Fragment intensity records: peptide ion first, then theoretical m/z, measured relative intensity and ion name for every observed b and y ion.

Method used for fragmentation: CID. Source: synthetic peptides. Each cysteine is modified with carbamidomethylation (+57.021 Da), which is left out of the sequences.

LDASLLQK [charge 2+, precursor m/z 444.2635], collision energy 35
(147.113 3.0) y1 / (229.118 47.0) b2 / (275.171 4.0) y2 / (300.155 9.0) b3 / (330.208 2.0) y6(2+) / (387.187 7.0) b4 / (388.255 14.0) y3 / (500.271 4.0) b5 / (501.340 12.0) y4 / (588.372 23.0) y5 /
(613.356 3.0) b6 / (659.409 100.0) y6 / (741.414 5.0) b7 / (774.436 21.0) y7

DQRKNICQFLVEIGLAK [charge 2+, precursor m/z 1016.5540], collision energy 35
(388.255 3.0) y4 / (501.340 4.0) y5 / (528.289 1.0) b4 / (595.790 1.0) b9(2+) / (630.382 5.0) y6 / (639.350 1.0) y11(2+) / (642.332 1.0) b5 / (652.332 1.0) b10(2+) / (701.867 2.0) b11(2+) / (729.451 4.0) y7 /
(752.913 1.0) y13(2+) / (755.416 3.0) b6 / (766.388 2.0) b12(2+) / (816.961 2.0) y14(2+) / (822.930 2.0) b13(2+) / (842.535 5.0) y8 / (851.441 6.0) b14(2+) / (895.011 4.0) y15(2+) / (907.983 4.0) b15(2+) / (915.447 2.0) b7 /
(943.501 5.0) b16(2+) / (959.041 100.0) y16(2+) / (989.603 4.0) y9 / (1043.505 2.0) b8 / (1117.662 2.0) y10 / (1190.573 3.0) b9 / (1277.692 2.0) y11 / (1303.658 4.0) b10 / (1402.726 7.0) b11 / (1504.819 1.0) y13 /
(1531.769 6.0) b12 / (1644.853 4.0) b13 / (1701.874 1.0) b14

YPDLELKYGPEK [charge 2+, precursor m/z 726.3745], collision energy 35
(261.123 3.0) b2 / (361.198 1.0) y6(2+) / (373.208 8.0) y3 / (376.150 17.0) b3 / (417.740 1.0) y7(2+) / (430.230 15.0) y4 / (489.234 7.0) b4 / (511.763 1.0) b8(2+) / (538.803 15.0) y9(2+) / (540.274 4.0) b9(2+) /
(588.800 1.0) b10(2+) / (593.293 38.0) y5 / (596.316 37.0) y10(2+) / (618.277 14.0) b5 / (644.843 100.0) y11(2+) / (653.322 4.0) b11(2+) / (721.388 5.0) y6 / (731.361 7.0) b6 / (834.472 43.0) y7 / (859.456 15.0) b7 /
(963.515 37.0) y8 / (1022.519 11.0) b8 / (1076.599 30.0) y9 / (1079.541 8.0) b9 / (1176.594 1.0) b10 / (1191.626 29.0) y10 / (1288.678 3.0) y11 / (1305.636 10.0) b11